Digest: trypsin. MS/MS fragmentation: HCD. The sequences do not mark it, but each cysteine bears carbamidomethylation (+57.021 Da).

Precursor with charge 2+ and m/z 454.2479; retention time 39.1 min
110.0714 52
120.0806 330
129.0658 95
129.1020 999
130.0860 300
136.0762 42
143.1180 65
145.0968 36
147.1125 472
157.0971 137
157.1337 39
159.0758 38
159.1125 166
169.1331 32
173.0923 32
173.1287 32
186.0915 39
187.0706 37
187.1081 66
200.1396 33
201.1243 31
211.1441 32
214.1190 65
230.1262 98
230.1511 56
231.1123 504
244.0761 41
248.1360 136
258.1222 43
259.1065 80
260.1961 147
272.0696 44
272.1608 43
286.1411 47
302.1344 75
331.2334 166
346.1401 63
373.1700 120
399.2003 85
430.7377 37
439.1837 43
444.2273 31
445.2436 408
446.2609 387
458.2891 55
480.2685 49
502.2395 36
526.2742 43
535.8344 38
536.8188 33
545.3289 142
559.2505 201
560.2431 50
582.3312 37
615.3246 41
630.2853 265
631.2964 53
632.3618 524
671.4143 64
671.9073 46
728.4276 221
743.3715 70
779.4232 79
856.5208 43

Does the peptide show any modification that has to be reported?
The answer is no.

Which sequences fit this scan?
1. QFSVDALK [99%]

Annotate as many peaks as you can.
{"120.0806": "immonium F", "129.1020": "y1-H2O", "130.0860": "y1-NH3", "147.1125": "y1", "159.0758": "int DA-CO", "159.1125": "int SV-CO", "187.0706": "int DA", "187.1081": "int SV", "248.1360": "a2", "258.1222": "b2-H2O", "259.1065": "b2-NH3", "260.1961": "y2", "286.1411": "int VDA", "302.1344": "int SVD", "331.2334": "y3", "346.1401": "b3-NH3", "373.1700": "int SVDA", "444.2273": "b4-H2O", "445.2436": "p-H2O^2", "446.2609": "y4", "545.3289": "y5", "559.2505": "b5-H2O", "630.2853": "b6-H2O", "632.3618": "y6", "743.3715": "b7-H2O", "779.4232": "y7"}

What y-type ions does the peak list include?
y1, y2, y3, y4, y5, y6 and y7.

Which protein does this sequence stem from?
Interferon-induced protein with tetratricopeptide repeats 3 (Ifit3, Q64345, Mus musculus), residues 190 to 197; number of other genes with the same peptide: 1.

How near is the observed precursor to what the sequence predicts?
The error is +0.2 ppm relative to the theoretical m/z of 454.2478.

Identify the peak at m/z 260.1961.
Peak at m/z 260.1961, assigned y2: the last 2 residues (LK), charge 1+.